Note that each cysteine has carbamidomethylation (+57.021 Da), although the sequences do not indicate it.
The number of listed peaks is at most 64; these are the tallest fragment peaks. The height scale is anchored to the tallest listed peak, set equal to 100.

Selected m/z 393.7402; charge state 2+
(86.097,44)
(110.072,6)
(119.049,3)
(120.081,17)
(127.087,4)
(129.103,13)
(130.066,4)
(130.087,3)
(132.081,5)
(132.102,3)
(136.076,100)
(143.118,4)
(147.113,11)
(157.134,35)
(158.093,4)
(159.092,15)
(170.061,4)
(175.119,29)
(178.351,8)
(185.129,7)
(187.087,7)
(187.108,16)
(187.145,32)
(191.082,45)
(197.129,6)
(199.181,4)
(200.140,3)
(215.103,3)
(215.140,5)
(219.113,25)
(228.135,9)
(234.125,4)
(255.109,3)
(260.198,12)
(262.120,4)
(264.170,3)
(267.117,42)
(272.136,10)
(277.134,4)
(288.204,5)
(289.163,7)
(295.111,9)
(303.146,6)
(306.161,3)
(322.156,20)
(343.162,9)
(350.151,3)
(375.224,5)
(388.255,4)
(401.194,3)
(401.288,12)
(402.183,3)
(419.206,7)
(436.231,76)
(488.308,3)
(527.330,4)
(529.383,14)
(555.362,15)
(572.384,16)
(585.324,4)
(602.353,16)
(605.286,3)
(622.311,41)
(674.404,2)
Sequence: DVAIAGLK
Probability correct: 60%
Competing matches: none of these [40%]
Observed mass: 785.466 Da
Assignments:
(86.097,44) "imm. L/I"
(110.072,6) "unknown"
(119.049,3) "unknown"
(120.081,17) "unknown"
(127.087,4) "unknown"
(129.103,13) "y1-18"
(130.066,4) "unknown"
(130.087,3) "y1-17"
(132.081,5) "unknown"
(132.102,3) "unknown"
(136.076,100) "unknown"
(143.118,4) "unknown"
(147.113,11) "y1"
(157.134,35) "unknown"
(158.093,4) "unknown"
(159.092,15) "unknown"
(170.061,4) "unknown"
(175.119,29) "unknown"
(178.351,8) "unknown"
(185.129,7) "unknown"
(187.087,7) "unknown"
(187.108,16) "a2"
(187.145,32) "unknown"
(191.082,45) "unknown"
(197.129,6) "unknown"
(199.181,4) "unknown"
(200.140,3) "unknown"
(215.103,3) "b2"
(215.140,5) "unknown"
(219.113,25) "unknown"
(228.135,9) "unknown"
(234.125,4) "unknown"
(255.109,3) "unknown"
(260.198,12) "y2"
(262.120,4) "unknown"
(264.170,3) "unknown"
(267.117,42) "unknown"
(272.136,10) "unknown"
(277.134,4) "unknown"
(288.204,5) "unknown"
(289.163,7) "unknown"
(295.111,9) "unknown"
(303.146,6) "unknown"
(306.161,3) "unknown"
(322.156,20) "unknown"
(343.162,9) "unknown"
(350.151,3) "unknown"
(375.224,5) "unknown"
(388.255,4) "y4"
(401.194,3) "unknown"
(401.288,12) "unknown"
(402.183,3) "unknown"
(419.206,7) "unknown"
(436.231,76) "unknown"
(488.308,3) "unknown"
(527.330,4) "unknown"
(529.383,14) "unknown"
(555.362,15) "unknown"
(572.384,16) "y6"
(585.324,4) "unknown"
(602.353,16) "unknown"
(605.286,3) "unknown"
(622.311,41) "unknown"
(674.404,2) "unknown"

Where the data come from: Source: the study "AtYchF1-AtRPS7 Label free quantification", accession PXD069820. Sample: Arabidopsis thaliana. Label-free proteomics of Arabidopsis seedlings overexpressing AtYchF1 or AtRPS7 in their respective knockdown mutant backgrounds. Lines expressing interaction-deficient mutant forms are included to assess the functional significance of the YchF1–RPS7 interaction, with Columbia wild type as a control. Experimental condition: material: whole seedlings; time: 11 days old. The proteins had been digested by trypsin. Acquisition: HCD on Orbitrap Fusion Lumos.